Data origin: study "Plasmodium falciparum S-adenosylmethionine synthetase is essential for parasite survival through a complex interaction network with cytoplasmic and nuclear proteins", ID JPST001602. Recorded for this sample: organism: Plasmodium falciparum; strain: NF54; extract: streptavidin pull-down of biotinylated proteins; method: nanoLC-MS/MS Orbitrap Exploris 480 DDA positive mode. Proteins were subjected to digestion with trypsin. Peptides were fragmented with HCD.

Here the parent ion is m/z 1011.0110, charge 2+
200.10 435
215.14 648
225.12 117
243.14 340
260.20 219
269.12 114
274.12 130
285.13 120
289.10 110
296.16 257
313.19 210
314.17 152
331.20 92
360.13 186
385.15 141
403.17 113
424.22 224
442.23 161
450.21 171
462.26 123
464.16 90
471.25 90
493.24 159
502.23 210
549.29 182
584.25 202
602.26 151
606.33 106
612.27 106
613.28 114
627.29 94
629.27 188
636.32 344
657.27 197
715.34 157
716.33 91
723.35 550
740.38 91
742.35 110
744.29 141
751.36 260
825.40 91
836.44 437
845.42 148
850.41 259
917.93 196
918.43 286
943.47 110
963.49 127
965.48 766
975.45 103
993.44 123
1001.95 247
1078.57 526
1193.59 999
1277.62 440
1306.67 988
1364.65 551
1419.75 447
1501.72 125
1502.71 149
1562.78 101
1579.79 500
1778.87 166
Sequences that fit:
* EIAQC(cam)LLDIELSSSSDIK: secure
PTMs: carbamidomethylation on C5; Theoretical neutral mass: 2020.0034 Da; Bond coverage: 14 of 17
Peak assignments: y2 (260.20); y4 (462.26); y5 (549.29); y6 (636.32); y7 (723.35); y8 (836.44); y9 (965.48); y10 (1078.57); y11 (1193.59); y12 (1306.67); y13 (1419.75); y14 (1579.79); y16 (1778.87); b2 (243.14); b3 (314.17); b4 (442.23); b5 (602.26); b6 (715.34); b8 (943.47); y14-NH3 (1562.78); y15-H2O 2+ (845.42); b2-H2O (225.12); b3-H2O (296.16); b4-H2O (424.22); b5-H2O (584.25); a2 (215.14); internal AQ (200.10); internal C(cam)L (274.12); internal QC(cam) (289.10); internal IAQ (313.19); internal AQC(cam) (360.13)